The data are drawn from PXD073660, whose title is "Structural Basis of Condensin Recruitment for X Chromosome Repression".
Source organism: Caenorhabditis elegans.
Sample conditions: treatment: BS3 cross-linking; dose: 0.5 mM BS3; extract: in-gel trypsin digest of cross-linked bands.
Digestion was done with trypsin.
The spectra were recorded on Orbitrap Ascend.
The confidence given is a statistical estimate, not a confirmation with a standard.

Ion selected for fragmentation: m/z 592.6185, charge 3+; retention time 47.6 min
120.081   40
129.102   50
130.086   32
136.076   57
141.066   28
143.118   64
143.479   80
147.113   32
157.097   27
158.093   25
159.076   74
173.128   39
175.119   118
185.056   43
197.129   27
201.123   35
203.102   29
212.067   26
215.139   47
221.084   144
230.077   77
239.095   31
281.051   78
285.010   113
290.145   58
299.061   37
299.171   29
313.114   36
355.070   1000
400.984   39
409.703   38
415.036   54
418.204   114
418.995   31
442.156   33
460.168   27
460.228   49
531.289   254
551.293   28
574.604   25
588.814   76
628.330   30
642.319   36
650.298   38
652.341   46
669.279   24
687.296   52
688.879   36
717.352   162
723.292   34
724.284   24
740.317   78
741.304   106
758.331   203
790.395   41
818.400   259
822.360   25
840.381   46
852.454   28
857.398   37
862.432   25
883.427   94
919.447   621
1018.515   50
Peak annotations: {"y1 +R": 175.12, "y2 +D": 290.15, "y3 +Q": 418.20, "y4 +L": 531.29, "y5 +E[Carbamidomethyl]": 717.35, "y6 +T": 818.40, "y6++": 409.70, "y7 +T": 919.45, "y7++": 460.23, "y8 +V": 1018.52, "b2 +DN": 230.08, "b4 +TE": 460.17, "b6 +LN": 687.30, "b7 +A": 758.33, "b8 +V": 857.40, "y1-NH3": 158.09, "b2-H2O": 212.07, "b3-H2O": 313.11, "b4-H2O": 442.16, "b6-H2O": 669.28, "b7-H2O": 740.32, "b7-NH3": 741.30, "b8-NH3": 840.38, "VT-CO internal": 173.13, "VT internal": 201.12, "TT internal": 203.10, "LNA internal": 299.17}
Candidates, best first:
1) DNTELNAVTTE[Carbamidomethyl]LQDR (high)
Modified residues: carbamidomethylation on E11
Chemical formula: C71H118N22O31
Theoretical neutral mass: 1774.8333 Da
Precursor error: +0.2 ppm
From protein: Chromosome condensation protein dpy-27 (dpy-27, P48996)
Organism: Caenorhabditis elegans
Measured neutral mass: 1774.834 Da
Residues whose order the peaks leave open: D1-N2, T3-E4, L5-N6